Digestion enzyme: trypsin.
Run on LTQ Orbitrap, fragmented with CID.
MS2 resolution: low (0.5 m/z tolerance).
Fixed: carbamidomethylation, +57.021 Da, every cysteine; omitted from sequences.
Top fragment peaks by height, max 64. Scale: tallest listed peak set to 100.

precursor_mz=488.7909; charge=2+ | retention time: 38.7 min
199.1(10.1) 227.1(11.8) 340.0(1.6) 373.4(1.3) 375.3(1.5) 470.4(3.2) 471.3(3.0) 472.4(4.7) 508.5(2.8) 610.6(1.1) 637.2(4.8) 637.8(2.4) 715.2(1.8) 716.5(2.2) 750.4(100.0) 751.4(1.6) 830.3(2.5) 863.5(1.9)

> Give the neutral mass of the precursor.
975.567 Da. Working: subtract the proton mass 1.00728 from the m/z, then multiply by 2.

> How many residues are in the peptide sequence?
Its length is 8 residues.

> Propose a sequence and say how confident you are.
LILEDFVK (0.99)

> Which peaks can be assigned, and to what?
199.1	a2
227.1	b2
637.2	y5
750.4	y6
751.4	y6+i
830.3	b7

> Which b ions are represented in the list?
b2 and b7.